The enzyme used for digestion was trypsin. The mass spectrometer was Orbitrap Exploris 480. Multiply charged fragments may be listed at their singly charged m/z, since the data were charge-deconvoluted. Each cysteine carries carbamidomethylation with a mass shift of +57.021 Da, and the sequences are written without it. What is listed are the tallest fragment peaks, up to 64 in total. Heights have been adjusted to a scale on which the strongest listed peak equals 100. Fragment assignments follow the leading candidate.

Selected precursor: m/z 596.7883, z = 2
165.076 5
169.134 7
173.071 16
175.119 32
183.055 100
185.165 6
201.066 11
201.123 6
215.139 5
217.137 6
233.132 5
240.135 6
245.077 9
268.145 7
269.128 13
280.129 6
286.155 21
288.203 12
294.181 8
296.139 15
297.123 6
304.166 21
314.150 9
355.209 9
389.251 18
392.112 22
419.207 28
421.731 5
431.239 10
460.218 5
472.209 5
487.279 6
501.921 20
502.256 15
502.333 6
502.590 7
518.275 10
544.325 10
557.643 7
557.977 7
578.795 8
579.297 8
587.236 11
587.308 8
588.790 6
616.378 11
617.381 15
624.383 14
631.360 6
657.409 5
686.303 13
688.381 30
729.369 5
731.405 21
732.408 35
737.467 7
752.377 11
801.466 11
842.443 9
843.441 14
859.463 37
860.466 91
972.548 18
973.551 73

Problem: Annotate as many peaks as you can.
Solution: y1 = 175.119, y3 = 419.207, y4 = 518.275, y5 = 631.360, y6 = 688.381, y7 = 801.466, b2 = 245.077, b3 = 392.112, y3-CH4SO = 355.209, y6-CH4SO = 624.383, y7-CH4SO = 737.467

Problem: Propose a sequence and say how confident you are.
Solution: DEM[Oxidation]LGLVPM[Oxidation]R, near certain, 99%